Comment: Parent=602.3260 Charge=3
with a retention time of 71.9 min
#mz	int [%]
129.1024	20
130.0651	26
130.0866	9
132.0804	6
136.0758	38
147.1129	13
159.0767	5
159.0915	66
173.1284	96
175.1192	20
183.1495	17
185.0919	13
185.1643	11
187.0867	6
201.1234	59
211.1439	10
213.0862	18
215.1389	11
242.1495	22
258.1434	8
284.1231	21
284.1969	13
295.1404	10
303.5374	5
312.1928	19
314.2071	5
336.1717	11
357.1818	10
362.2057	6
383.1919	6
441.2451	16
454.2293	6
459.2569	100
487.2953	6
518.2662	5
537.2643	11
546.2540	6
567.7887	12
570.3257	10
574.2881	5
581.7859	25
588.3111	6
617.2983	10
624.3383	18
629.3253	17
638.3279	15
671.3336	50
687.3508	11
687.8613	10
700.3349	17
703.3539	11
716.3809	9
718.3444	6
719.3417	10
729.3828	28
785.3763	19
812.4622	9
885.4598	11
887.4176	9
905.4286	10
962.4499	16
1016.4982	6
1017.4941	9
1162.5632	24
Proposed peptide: SILQMSLDHHIVTPLT
Match confidence: likely, 70%
Competing matches: n/a
Fragment assignments: 173.1284 [a_2] | 201.1234 [b_2] | 215.1389 [y_2-H2O] | 312.1928 [y_3-H2O] | 314.2071 [b_3] | 581.7859 [b_10++] | 629.3253 [b_11-H2O++] | 638.3279 [b_11++] | 687.8613 [b_12++] | 729.3828 [b_13-H2O++] | 1162.5632 [b_10]

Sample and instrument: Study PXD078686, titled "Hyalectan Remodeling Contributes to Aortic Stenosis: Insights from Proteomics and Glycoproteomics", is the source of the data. The sample was sourced from Homo sapiens. The sample: material: aortic valve leaflet; extract: 4 M guanidine hydrochloride extract (core matrisome), deglycosylated. Protein cleavage by trypsin. Instrument used: Q Exactive HF. Fragmentation used: HCD.